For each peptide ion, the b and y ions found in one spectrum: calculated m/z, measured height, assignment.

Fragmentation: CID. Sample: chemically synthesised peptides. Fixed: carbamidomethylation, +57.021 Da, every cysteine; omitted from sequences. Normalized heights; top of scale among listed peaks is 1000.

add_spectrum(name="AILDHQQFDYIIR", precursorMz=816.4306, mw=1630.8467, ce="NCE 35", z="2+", mz_array=[288.203, 298.213, 401.287, 403.711, 413.239, 477.246, 534.759, 541.785, 550.298, 564.350, 610.315, 616.291, 667.828, 678.357, 679.377, 724.370, 729.375, 780.912, 806.416, 826.446, 953.484, 954.504, 1068.511, 1082.563, 1219.622, 1231.574, 1334.649, 1344.658, 1447.733, 1457.742], intensity_array=[41, 8, 66, 1, 18, 3, 2, 20, 179, 1000, 943, 26, 411, 289, 245, 803, 18, 93, 125, 281, 100, 682, 664, 660, 220, 118, 196, 120, 63, 138], assignment=["y2", "b3", "y3", "b7(2+)", "b4", "b8(2+)", "b9(2+)", "y8(2+)", "b5", "y4", "y9(2+)", "b10(2+)", "y10(2+)", "b6", "y5", "y11(2+)", "b12(2+)", "y12(2+)", "b7", "y6", "b8", "y7", "b9", "y8", "y9", "b10", "y10", "b11", "y11", "b12"])

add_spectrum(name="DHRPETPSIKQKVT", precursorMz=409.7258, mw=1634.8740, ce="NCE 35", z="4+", mz_array=[120.066, 127.050, 137.070, 169.421, 174.118, 205.101, 212.435, 219.134, 238.147, 239.494, 253.093, 268.504, 278.468, 300.855, 302.195, 307.479, 318.148, 334.538, 347.229, 358.737, 368.672, 387.872, 409.903, 417.199, 430.558, 450.779, 460.715, 461.937, 473.256, 475.287, 506.247, 506.279, 517.257, 565.824, 581.304, 603.382, 614.351, 635.290, 645.333, 692.401, 709.381, 716.466, 736.337, 803.499, 900.551, 920.422, 1001.599, 1033.506], intensity_array=[85, 1, 1, 2, 2, 68, 4, 51, 31, 43, 159, 6, 5, 25, 91, 30, 56, 13, 95, 34, 360, 35, 2, 34, 22, 77, 460, 1000, 453, 226, 23, 23, 139, 23, 34, 107, 111, 37, 48, 16, 28, 6, 88, 1, 5, 35, 3, 18], assignment=["y1", "b2(2+)", "b3(3+)", "b4(3+)", "y3(2+)", "b3(2+)", "b5(3+)", "y2", "y4(2+)", "y6(3+)", "b2", "y7(3+)", "b7(3+)", "y8(3+)", "y5(2+)", "b8(3+)", "b5(2+)", "y9(3+)", "y3", "y6(2+)", "b6(2+)", "b10(3+)", "y11(3+)", "b7(2+)", "b11(3+)", "y8(2+)", "b8(2+)", "y12(3+)", "b12(3+)", "y4", "b4", "b13(3+)", "b9(2+)", "y10(2+)", "b10(2+)", "y5", "y11(2+)", "b5", "b11(2+)", "y12(2+)", "b12(2+)", "y6", "b6", "y7", "y8", "b8", "y9", "b9"])

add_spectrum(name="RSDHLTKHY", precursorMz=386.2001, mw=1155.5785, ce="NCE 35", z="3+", mz_array=[182.081, 248.617, 305.159, 319.140, 355.683, 359.167, 399.716, 419.730, 447.235, 457.230, 488.260, 496.226, 500.746, 548.283, 609.310, 661.367, 710.358, 838.453], intensity_array=[439, 283, 361, 736, 203, 1000, 862, 374, 70, 78, 835, 895, 108, 643, 95, 132, 119, 124], assignment=["y1", "b4(2+)", "b5(2+)", "y2", "b6(2+)", "b3", "y6(2+)", "b7(2+)", "y3", "y7(2+)", "b8(2+)", "b4", "y8(2+)", "y4", "b5", "y5", "b6", "b7"])

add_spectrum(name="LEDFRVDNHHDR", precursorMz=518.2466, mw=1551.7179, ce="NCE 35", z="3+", mz_array=[175.119, 214.106, 243.134, 282.635, 290.146, 331.169, 339.657, 358.161, 397.170, 427.205, 446.705, 505.229, 524.755, 563.767, 564.264, 598.289, 632.297, 655.803, 661.330, 678.307, 689.810, 720.324, 760.399, 793.334, 875.426, 892.402, 989.469, 1126.528], intensity_array=[77, 23, 89, 55, 28, 104, 308, 51, 21, 228, 26, 33, 7, 98, 98, 260, 30, 1000, 30, 45, 265, 370, 17, 29, 228, 12, 27, 11], assignment=["y1", "y3(2+)", "b2", "y4(2+)", "y2", "b5(2+)", "y5(2+)", "b3", "y6(2+)", "y3", "y7(2+)", "b4", "y8(2+)", "b9(2+)", "y4", "y9(2+)", "b10(2+)", "y10(2+)", "b5", "y5", "b11(2+)", "y11(2+)", "b6", "y6", "b7", "y7", "b8", "b9"])